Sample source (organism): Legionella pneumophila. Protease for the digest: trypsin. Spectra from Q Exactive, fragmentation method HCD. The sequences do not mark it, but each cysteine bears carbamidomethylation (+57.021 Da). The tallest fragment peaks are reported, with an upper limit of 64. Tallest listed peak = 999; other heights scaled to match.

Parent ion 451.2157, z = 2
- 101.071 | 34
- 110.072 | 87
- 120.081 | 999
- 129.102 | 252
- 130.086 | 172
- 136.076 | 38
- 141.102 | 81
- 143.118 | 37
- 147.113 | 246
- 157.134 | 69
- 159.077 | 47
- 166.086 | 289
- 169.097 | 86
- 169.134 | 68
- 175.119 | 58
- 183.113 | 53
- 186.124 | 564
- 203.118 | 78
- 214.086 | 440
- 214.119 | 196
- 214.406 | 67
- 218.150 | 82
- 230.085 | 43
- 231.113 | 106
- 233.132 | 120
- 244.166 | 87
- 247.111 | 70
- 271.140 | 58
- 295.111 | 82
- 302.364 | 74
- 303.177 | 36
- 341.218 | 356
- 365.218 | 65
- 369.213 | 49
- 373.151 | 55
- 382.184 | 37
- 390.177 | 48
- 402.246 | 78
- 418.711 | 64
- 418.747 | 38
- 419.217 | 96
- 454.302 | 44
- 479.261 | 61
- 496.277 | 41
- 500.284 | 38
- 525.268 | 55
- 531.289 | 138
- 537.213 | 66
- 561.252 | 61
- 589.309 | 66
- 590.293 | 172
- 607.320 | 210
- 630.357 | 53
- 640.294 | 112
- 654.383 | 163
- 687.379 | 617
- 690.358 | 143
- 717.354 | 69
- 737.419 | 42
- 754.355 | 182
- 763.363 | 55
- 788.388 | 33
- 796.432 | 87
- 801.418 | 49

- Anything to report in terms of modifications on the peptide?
  Yes - oxidation on M2.

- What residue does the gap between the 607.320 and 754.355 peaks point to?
  The two peaks differ by 147.035; this matches methionine (M) with oxidation, residue mass 147.035.

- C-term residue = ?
  K (lysine).

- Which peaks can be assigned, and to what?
  120.081 is imm. F | 129.102 is y1-H2O | 147.113 is y1 | 607.320 is y5 | 754.355 is y6 | 130.086 is y1-NH3 | 590.293 is y5-NH3 | 690.358 is y6-CH4SO | 231.113 is b2-CH4SO | 419.217 is prec-CH4SO^2+ | 218.150 is y2 | 295.111 is b2 | 537.213 is b4 | 365.218 is y3 | 479.261 is y4 | 390.177 is internal-QNF | 101.071 is imm. Q

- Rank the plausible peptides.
  FM(+15.99)QNFAK [very high, 99%]

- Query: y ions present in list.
  y1, y2, y3, y4, y5 and y6.

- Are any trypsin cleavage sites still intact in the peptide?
  No missed cleavages.

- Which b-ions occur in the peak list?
  b2 and b4.

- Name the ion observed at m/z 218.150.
  The signal at m/z 218.150 is annotated y2: the last 2 residues (AK), charge 1+.